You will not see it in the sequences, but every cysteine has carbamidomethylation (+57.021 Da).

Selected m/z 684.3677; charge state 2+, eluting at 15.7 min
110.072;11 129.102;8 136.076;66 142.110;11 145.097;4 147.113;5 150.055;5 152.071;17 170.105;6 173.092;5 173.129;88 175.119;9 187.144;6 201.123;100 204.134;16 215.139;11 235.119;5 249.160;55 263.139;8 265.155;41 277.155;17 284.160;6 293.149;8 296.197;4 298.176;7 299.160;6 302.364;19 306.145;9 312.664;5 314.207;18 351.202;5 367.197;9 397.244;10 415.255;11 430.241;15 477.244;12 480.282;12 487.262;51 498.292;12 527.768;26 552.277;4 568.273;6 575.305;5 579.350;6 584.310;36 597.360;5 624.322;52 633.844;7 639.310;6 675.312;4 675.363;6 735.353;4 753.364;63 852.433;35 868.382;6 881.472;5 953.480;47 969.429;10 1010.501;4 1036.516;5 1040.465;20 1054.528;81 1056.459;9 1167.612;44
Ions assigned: 175.119 (y1 +R); 430.241 (y4 +PAS); 487.262 (y5 +G); 624.322 (y6 +H); 312.664 (y6++); 753.364 (y7 +E); 852.433 (y8 +V); 953.480 (y9 +T); 477.244 (y9++); 1054.528 (y10 +T); 527.768 (y10++); 1167.612 (y11 +I); 584.310 (y11++); 633.844 (y12++ +V); 201.123 (b2 +TV); 314.207 (b3 +I); 415.255 (b4 +T); 881.472 (b8); 735.353 (y7-H2O); 1036.516 (y10-H2O); 575.305 (y11-H2O++); 296.197 (b3-H2O); 397.244 (b4-H2O); 498.292 (b5-H2O); 597.360 (b6-H2O); 173.129 (a2); 675.363 (precursor-H2O++); 187.144 (int. IT-CO); 215.139 (int. IT); 110.072 (immonium H)
Peptide candidates:
* TVITTVEHGPASR (very strong)
Error: +0.3 ppm
Intensity explained: 65%
Bonds covered: 10 of 12
From protein: Pilus assembly protein FimV (JBJ86_02165, A0AAN5PFT1)
Protein positions: 162-174
Organism: Legionella pneumophila
Precursor neutral mass: 1366.721 Da
Order not fixed by the main ion series: P10-S12

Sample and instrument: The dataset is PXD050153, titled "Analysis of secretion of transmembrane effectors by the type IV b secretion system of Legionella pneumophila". Species sampled: Legionella pneumophila. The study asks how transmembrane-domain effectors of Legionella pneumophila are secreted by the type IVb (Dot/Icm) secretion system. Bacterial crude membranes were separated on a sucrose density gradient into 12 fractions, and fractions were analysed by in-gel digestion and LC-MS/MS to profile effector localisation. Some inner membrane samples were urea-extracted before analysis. The digestion used trypsin. The mass spectrometer used was Q Exactive, with HCD as the fragmentation method.